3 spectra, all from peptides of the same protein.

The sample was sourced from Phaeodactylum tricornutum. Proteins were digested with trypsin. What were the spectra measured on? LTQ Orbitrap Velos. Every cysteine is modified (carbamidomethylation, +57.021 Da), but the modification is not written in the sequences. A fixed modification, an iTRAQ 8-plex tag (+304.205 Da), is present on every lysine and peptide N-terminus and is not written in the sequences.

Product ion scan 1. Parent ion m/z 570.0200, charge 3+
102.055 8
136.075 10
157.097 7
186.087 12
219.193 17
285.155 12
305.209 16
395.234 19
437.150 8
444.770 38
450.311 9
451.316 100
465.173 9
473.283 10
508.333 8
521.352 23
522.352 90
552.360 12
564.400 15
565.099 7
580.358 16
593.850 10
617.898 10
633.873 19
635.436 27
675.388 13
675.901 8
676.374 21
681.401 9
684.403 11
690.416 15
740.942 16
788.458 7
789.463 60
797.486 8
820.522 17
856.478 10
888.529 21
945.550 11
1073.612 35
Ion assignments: 451.316 (y1 +K), 522.352 (y2 +A), 635.436 (y3 +I), 820.522 (y5 +GQ), 676.374 (b3 +EEL), 789.463 (b4 +L), 888.529 (b5 +V), 945.550 (b6 +G), 1073.612 (b7 +Q), 157.097 (int VG), 186.087 (int GQ), 285.155 (int VGQ), 102.055 (imm(E)), 305.209 (tag ion)
Candidates, best first:
* EELLVGQIAK, 99%

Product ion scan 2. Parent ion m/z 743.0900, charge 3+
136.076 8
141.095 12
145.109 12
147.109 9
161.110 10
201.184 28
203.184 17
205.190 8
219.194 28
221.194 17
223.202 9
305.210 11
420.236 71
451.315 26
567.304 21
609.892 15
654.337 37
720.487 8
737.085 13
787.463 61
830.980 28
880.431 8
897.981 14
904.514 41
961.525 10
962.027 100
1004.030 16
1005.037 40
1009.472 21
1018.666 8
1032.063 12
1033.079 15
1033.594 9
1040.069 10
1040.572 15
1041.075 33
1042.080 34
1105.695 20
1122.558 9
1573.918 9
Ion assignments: 451.315 (y1 +K), 1018.666 (y6), 1105.695 (y7 +S), 609.892 (y8(2+) +I), 1573.918 (y11 +PEE), 787.463 (y11(2+)), 830.980 (y12(2+) +S), 904.514 (y13(2+) +F), 420.236 (b1 +D), 567.304 (b2 +F), 654.337 (b3 +S), 880.431 (b5 +PE), 1009.472 (b6 +E), 1122.558 (b7 +I), 737.085 (precursor-H2O(3+)), 305.210 (tag ion)
Candidates, best first:
* DFSPEEISAQVLRK, 99%

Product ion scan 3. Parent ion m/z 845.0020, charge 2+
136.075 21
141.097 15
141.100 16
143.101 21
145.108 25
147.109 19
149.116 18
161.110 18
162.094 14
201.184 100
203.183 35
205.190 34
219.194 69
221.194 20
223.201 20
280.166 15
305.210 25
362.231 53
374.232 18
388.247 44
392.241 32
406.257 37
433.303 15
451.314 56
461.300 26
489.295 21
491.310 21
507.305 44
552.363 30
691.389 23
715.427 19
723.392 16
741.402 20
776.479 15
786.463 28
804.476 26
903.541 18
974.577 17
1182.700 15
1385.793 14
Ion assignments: 451.314 (y1 +K), 552.363 (y2 +T), 715.427 (y3 +Y), 786.463 (y4 +A), 1182.700 (y8), 406.257 (b1 +T), 507.305 (b2 +T), 691.389 (b4 +PS), 804.476 (b5 +I), 903.541 (b6 +V), 974.577 (b7 +A), 433.303 (y1-H2O), 489.295 (b2-H2O), 776.479 (a5), 136.075 (imm(Y)), 305.210 (tag ion)
Candidates, best first:
* TTPSIVAYTK, 99%

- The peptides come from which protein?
  Chaperone protein dnaK (dnaK, A0T0H7).

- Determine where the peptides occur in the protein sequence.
  TTPSIVAYTK (35-44), EELLVGQIAK (46-55), DFSPEEISAQVLRK (109-122).

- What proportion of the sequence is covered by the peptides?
  6% of the sequence (34 out of 613 residues).